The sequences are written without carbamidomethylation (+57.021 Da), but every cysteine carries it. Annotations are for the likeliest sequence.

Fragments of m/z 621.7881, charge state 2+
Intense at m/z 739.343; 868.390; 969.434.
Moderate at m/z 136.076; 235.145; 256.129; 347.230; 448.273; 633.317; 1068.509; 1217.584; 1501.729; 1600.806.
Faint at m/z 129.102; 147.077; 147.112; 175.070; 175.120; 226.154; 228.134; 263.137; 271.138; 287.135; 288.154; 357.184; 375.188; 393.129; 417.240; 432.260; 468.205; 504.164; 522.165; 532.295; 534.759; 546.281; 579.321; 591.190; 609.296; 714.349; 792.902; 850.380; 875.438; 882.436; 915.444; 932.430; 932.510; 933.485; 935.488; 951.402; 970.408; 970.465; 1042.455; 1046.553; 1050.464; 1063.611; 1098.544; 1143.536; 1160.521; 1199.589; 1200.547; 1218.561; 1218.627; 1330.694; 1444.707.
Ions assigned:
969.434  y8
868.390  y7
739.343  y6
1068.509  y9
256.129  b3-H2O
448.273  y4
347.230  y3
579.321  y5
175.070  b2
375.188  b4
129.102  y1-H2O
522.165  int(TECM)
850.380  y7-H2O
147.077  a2
534.759  y9 2+
288.154  int(SVT)
147.112  y1
Best match: SSVTECMTSIK (prob. 0.99)
Modifications: only the fixed ones
Molecular formula: C49H87N13O20S2
Precursor error: -1.2 ppm
Share of listed intensity explained: 53%
Cleavages seen: 8 of 10
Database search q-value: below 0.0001

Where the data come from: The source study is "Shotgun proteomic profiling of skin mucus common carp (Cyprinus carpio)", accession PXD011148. Organism(s): Cyprinus carpio. Sample details: material: skin mucus; treatment: non-exposed control; group: non-exposed control. Proteins were subjected to digestion with trypsin. Instrument = TripleTOF 5600.